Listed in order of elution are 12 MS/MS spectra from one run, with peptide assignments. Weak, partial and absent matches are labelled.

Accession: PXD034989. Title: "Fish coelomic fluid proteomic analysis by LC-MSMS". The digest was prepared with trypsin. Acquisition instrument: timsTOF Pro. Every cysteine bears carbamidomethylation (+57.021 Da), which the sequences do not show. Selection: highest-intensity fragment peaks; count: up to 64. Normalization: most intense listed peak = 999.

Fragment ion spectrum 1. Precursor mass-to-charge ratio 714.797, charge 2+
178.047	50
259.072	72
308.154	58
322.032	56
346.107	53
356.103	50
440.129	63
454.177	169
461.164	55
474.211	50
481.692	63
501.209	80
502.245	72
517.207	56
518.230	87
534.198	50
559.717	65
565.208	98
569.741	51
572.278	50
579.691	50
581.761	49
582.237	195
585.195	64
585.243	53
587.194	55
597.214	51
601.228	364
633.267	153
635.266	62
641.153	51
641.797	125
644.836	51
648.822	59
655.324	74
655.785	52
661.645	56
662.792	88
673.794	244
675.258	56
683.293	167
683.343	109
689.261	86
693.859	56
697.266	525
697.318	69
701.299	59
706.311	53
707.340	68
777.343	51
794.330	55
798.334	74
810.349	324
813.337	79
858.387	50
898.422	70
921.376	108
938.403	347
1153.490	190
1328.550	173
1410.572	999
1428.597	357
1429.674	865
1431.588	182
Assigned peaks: 454.18 y3 +M[Oxidation]CK, 582.24 y4 +Q, 697.27 y5 +D, 810.35 y6 +L, 938.40 y7 +Q, 1153.49 y9 +SQ, 565.21 y4-NH3, 633.27 y5-CH4SO, 921.38 y7-NH3, 259.07 b2-NH3, 346.11 b3-NH3, 601.23 b5-H2O, 1428.60 precursor
Sequences that fit:
1. QM[Oxidation]SQQLDQM[Oxidation]CK, probability 0.99
PTMs: oxidation on M2 and oxidation on M9 | Calculated monoisotopic mass: 1427.5843 Da

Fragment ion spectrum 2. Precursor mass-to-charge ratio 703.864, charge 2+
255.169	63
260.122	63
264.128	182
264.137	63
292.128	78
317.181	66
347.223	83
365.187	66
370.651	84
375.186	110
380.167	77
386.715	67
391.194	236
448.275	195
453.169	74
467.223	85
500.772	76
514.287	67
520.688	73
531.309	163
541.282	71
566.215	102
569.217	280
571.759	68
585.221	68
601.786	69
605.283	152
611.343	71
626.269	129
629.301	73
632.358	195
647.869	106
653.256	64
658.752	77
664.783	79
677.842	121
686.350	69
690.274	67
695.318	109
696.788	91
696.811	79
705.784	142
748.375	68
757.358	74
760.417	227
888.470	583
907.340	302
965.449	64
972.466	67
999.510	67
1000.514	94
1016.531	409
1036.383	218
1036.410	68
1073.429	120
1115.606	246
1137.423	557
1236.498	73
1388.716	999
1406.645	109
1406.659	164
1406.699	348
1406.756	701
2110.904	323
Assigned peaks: 531.31 y5, 632.36 y6 +T, 760.42 y7 +Q, 888.47 y8 +Q, 1016.53 y9 +Q, 1115.61 y10 +V, 292.13 b2 +QY, 391.19 b3 +V, 514.29 y5-NH3, 999.51 y9-NH3, 629.30 b5-H2O, 757.36 b6-H2O, 264.14 a2
Sequences that fit:
1. QYVQQQTDAVVK, probability 0.99
PTMs: none | Calculated monoisotopic mass: 1405.7201 Da

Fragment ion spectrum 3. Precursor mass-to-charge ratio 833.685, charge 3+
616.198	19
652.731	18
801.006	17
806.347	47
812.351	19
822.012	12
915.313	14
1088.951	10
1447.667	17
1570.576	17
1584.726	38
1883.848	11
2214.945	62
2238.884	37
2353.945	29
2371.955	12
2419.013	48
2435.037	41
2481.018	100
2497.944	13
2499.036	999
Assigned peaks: 1447.67 y11, 1584.73 y12 +H, 1883.85 y15 +SPD, 2214.95 y18 +SED, 616.20 b5, 915.31 b8 +SPD, 652.73 b11++ +HHD, 2238.88 b18, 812.35 precursor-CH4SO+++, 2499.04 precursor
Sequences that fit:
1. M[Oxidation]HSEDSPDHHDHQFFFLDNK, probability 0.90
PTMs: oxidation on M1 | Calculated monoisotopic mass: 2498.0346 Da

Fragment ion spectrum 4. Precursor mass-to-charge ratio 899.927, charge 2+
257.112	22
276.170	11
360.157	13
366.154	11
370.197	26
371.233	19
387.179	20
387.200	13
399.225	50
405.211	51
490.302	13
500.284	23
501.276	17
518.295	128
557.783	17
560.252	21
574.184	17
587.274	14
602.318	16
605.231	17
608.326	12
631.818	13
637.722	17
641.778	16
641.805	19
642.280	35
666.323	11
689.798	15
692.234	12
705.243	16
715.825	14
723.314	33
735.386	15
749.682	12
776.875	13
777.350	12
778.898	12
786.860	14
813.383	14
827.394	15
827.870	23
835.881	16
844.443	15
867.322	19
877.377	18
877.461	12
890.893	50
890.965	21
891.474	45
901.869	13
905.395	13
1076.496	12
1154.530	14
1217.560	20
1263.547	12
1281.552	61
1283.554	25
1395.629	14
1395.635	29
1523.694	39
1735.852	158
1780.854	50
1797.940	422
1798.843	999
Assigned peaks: 560.25 y4, 723.31 y5 +Y, 1281.55 y10, 276.17 b2 +FK, 405.21 b3 +E, 518.30 b4 +L, 1523.69 b12, 1217.56 y10-CH4SO, 1263.55 y10-H2O, 387.20 b3-H2O, 500.28 b4-H2O, 490.30 a4, 1798.84 precursor
Sequences that fit:
1. FKELPQFADYM[Oxidation]HEK, probability 0.90
PTMs: oxidation on M11 | Calculated monoisotopic mass: 1797.8396 Da

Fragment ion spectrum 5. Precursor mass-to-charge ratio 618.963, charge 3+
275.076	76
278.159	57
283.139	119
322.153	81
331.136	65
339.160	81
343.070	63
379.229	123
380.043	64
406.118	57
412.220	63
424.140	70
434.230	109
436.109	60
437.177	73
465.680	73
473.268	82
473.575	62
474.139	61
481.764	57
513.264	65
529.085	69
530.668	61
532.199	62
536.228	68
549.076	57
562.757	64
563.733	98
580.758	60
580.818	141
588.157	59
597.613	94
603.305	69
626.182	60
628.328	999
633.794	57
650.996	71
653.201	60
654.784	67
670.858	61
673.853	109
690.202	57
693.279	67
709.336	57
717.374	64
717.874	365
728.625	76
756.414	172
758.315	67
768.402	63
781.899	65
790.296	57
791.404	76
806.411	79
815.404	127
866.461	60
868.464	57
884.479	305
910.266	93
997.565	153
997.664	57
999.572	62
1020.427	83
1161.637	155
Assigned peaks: 628.33 y6, 756.41 y7 +K, 884.48 y8 +Q, 997.57 y9 +L, 580.82 y10++ +Y, 673.85 y11++ +W, 717.37 y12++ +S, 275.08 b2 +NC, 513.26 y5-H2O, 866.46 y8-H2O, 434.23 y8-NH3++, 781.90 y13-H2O++, 412.22 int. KPGE, 437.18 int. SWY
Sequences that fit:
1. NCFSWYLQKPGETPK, probability 0.99
PTMs: only the fixed ones | Calculated monoisotopic mass: 1853.8771 Da

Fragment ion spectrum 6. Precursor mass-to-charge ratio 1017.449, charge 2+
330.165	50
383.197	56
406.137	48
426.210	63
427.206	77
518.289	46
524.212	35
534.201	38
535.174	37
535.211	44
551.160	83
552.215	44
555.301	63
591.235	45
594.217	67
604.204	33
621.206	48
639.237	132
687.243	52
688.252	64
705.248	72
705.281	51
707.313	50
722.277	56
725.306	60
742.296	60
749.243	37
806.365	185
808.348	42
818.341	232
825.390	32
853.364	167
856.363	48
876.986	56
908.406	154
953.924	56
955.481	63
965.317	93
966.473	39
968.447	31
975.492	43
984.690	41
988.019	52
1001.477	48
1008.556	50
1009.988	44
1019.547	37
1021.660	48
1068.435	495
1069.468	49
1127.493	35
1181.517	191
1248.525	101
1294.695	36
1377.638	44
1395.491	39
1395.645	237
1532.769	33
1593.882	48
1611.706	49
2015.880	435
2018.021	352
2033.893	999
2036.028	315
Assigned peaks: 518.29 y6, 908.41 y9 +TCE, 1068.44 y10 +C, 1181.52 y11 +I, 1395.65 y13 +TL, 1611.71 y15 +ES, 806.37 y15++, 552.22 b4, 639.24 b5 +S, 853.36 b7 +TL, 1377.64 y13-H2O, 406.14 b3-NH3, 534.20 b4-H2O, 535.17 b4-NH3, 722.28 b6-H2O, 524.21 a4
Sequences that fit:
1. QYMESTLICTCEGASGVK, probability 0.90
PTMs: only the fixed ones | Calculated monoisotopic mass: 2032.8904 Da

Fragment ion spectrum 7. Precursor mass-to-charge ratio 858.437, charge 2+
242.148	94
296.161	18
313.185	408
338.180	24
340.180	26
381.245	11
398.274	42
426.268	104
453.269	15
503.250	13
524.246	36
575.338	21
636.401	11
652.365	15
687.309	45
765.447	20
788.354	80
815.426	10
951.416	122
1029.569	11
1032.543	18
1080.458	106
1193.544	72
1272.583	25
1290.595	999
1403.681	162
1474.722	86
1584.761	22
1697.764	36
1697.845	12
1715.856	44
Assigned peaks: 338.18 y2 +YR, 524.25 y4 +GE, 687.31 y5 +Y, 788.35 y6 +T, 951.42 y7 +Y, 1080.46 y8 +E, 1193.54 y9 +L, 1290.60 y10 +P, 1403.68 y11 +L, 1474.72 y12 +A, 242.15 b2 +LQ, 313.19 b3 +A, 426.27 b4 +L, 636.40 b6 +PL, 765.45 b7 +E, 1029.57 b9 +YT, 1272.58 y10-H2O, 1584.76 y13-H2O, 296.16 b3-NH3, 398.27 a4, 1715.86 precursor, 453.27 int. LPLE, 503.25 int. PLEY
Sequences that fit:
1. LQALPLEYTYGEYR, probability 0.99
PTMs: none | Calculated monoisotopic mass: 1714.8566 Da

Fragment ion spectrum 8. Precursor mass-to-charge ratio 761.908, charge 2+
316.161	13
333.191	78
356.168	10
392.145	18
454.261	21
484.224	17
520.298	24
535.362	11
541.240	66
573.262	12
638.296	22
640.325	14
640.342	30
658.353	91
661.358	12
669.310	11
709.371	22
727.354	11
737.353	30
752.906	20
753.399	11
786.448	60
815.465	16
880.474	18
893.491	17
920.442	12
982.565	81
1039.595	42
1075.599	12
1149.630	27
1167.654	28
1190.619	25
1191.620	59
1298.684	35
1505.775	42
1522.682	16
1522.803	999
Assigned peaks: 333.19 y2 +WK, 658.35 y5 +PLD, 786.45 y6 +K, 982.57 y8 +PV, 1039.60 y9 +G, 520.30 y9++, 1167.65 y10 +Q, 1298.68 y11 +M, 356.17 b3 +[Gln->pyro-Glu]-QLM, 484.22 b4 +Q, 541.24 b5 +G, 638.30 b6 +P, 737.35 b7 +V, 1075.60 b10 +KPL, 1190.62 b11 +D, 316.16 y2-NH3, 640.34 y5-H2O, 1149.63 y10-H2O, 709.37 a7, 752.91 precursor-H2O++, 753.40 precursor-NH3++, 1522.80 precursor, 454.26 int. KPLD, 535.36 int. PVKPL
Sequences that fit:
1. [Gln->pyro-Glu]-QLMQGPVKPLDWK, probability 0.99
PTMs: cyclisation to pyroglutamate on the N-terminus | Calculated monoisotopic mass: 1521.8014 Da

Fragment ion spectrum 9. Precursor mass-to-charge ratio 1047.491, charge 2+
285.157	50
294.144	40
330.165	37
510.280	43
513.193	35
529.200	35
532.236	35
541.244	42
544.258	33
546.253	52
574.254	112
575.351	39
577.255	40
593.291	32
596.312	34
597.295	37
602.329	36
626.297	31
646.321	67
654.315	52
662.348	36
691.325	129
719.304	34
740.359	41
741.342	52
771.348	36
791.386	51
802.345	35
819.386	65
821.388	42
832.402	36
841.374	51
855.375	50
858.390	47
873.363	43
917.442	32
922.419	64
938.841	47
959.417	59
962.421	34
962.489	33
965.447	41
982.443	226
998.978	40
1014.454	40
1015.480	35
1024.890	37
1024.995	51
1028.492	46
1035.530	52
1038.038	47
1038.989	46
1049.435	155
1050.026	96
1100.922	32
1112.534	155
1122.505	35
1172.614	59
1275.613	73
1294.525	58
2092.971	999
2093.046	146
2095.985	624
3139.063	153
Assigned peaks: 596.31 y5, 740.36 y7 +SG, 1015.48 y10 +AFG, 1112.53 y11 +P, 1275.61 y12 +Y, 330.17 b3 +ELS, 691.33 b6 +DFV, 819.39 b7 +Q, 982.44 b8 +Y, 917.44 y17-H2O++, 574.25 b5-H2O, 791.39 a7, 1038.99 precursor-NH3++
Sequences that fit:
1. ELSDFVQYPAFGSGGQYTK, probability 0.90
PTMs: none | Calculated monoisotopic mass: 2092.9742 Da

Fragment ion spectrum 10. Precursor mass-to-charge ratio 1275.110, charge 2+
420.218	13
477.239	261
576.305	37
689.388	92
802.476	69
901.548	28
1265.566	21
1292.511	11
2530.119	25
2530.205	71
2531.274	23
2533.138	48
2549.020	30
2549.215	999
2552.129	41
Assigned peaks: 420.22 y4, 477.24 y5 +G, 576.31 y6 +V, 689.39 y7 +L, 802.48 y8 +I, 901.55 y9 +V, 1292.51 b12, 2549.22 precursor
Sequences that fit:
1. EALAAAEM[Oxidation]NMDEIDQVILVGGSTR, probability 0.45
2. EALAAAEMNM[Oxidation]DEIDQVILVGGSTR, probability 0.45

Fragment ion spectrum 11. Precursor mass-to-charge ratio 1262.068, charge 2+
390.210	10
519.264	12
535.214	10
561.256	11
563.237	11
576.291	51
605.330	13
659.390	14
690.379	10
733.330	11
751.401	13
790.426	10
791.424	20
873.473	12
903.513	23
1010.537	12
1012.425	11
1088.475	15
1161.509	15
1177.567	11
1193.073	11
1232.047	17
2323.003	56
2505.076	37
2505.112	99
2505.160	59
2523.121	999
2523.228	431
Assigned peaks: 519.26 y4, 576.29 y5 +G, 790.43 y7 +TI, 903.51 y8 +L, 1088.48 y20++, 2323.00 y21 +F, 1012.43 b9, 733.33 b7-H2O, 2523.12 precursor
Sequences that fit:
1. SIFGMSQCTSDSDGFLTIGCLAR, probability 0.90
PTMs: only the fixed ones | Calculated monoisotopic mass: 2522.1240 Da

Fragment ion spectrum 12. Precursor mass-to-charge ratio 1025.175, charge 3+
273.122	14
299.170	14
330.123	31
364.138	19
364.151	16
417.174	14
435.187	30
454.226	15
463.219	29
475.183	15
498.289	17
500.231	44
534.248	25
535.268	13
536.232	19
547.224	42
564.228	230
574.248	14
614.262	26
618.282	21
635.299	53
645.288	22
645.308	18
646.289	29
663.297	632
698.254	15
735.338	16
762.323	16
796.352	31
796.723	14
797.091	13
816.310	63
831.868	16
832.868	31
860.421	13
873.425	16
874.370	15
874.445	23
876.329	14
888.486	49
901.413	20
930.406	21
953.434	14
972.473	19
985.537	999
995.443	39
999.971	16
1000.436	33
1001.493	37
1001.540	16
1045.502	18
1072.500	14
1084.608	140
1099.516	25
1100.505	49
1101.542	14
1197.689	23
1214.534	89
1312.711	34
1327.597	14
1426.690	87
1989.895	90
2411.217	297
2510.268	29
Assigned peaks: 888.49 y8, 985.54 y9 +P, 1084.61 y10 +V, 1197.69 y11 +I, 1312.71 y12 +D, 2411.22 y22, 2510.27 y23 +V, 330.12 b3 +EAE, 564.23 b5 +YA, 663.30 b6 +V, 873.43 b8 +PI, 1001.49 b9 +Q, 1989.90 b18, 475.18 b4-H2O, 645.29 b6-H2O, 536.23 a5, 635.30 a6, 364.15 int. AEY, 435.19 int. AEYA, 454.23 int. PIQD, 463.22 int. EYAV, 614.26 int. PIQDC
Sequences that fit:
1. EAEYAVPIQDCSDIAVDIVPPSLEAMLK, probability 0.90
PTMs: only the fixed ones | Calculated monoisotopic mass: 3072.5035 Da